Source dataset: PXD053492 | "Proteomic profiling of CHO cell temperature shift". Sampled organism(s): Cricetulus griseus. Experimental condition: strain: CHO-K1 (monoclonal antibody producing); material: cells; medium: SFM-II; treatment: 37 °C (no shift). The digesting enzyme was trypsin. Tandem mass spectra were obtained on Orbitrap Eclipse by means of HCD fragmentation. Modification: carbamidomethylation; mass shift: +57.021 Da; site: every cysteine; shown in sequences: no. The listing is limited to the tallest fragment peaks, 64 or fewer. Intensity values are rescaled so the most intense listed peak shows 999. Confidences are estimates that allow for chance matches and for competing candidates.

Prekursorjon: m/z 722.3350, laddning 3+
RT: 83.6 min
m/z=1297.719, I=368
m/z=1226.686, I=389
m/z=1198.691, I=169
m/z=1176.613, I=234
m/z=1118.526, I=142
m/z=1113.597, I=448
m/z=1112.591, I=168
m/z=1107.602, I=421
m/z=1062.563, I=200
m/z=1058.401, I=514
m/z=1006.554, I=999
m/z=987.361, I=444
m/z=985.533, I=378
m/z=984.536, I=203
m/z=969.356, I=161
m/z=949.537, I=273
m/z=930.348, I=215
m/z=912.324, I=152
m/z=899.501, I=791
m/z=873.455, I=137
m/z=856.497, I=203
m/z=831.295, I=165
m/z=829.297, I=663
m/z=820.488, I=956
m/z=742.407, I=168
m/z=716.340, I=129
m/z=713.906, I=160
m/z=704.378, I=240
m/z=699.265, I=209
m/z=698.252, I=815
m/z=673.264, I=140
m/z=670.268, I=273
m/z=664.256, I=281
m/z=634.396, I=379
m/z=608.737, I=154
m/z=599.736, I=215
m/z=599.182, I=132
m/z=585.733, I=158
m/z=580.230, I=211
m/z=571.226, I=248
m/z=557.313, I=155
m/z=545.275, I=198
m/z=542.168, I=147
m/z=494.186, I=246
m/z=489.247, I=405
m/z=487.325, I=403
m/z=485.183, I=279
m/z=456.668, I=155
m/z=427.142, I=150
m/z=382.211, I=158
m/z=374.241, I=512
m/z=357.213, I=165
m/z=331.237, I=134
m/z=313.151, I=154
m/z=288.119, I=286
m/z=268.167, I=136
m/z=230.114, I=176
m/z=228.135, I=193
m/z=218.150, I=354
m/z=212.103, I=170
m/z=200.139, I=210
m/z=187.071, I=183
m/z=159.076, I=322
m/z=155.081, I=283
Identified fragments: [(374.241, "y3"), (487.325, "y4"), (634.396, "y5"), (820.488, "y7"), (949.537, "y8"), (1006.554, "y9"), (1107.602, "y10"), (427.142, "b3"), (542.168, "b4"), (599.182, "b5"), (698.252, "b6"), (829.297, "b7"), (930.348, "b8"), (987.361, "b9"), (494.186, "b9^2"), (1058.401, "b10"), (580.230, "b11^2"), (608.737, "b12^2"), (673.264, "b13^2"), (357.213, "y3-NH3"), (912.324, "b8-H2O"), (456.668, "b8-H2O^2"), (969.356, "b9-H2O"), (485.183, "b9-H2O^2"), (571.226, "b11-H2O^2"), (599.736, "b12-H2O^2"), (664.256, "b13-H2O^2"), (716.340, "prec-H2O^3"), (159.076, "internal-TG"), (187.071, "internal-GE"), (200.139, "internal-IN-CO"), (212.103, "internal-TGA-H2O"), (228.135, "internal-IN"), (230.114, "internal-TGA"), (288.119, "internal-TGE")]
Likeliest peptide: CEHDGVMTGATGEVSFINIK
Confidence: near certain, 99%
Modifications: only the fixed ones; Mass error: -4.5 ppm; Cleavages seen: 14 of 19; From protein: Eukaryotic translation initiation factor 3 subunit D (Eif3d, A0A061IEG5); Location: 375-394; Organism: Cricetulus griseus; Order not shown by the fragments: C1-H3, V14-S15, N18-K20
Probable second peptide in the scan: IRLEETLEQLAK, charge 2, m/z 721.91; its peaks: y2 218.150, y3 331.237, b6 742.407, b8 984.536, b9 1112.591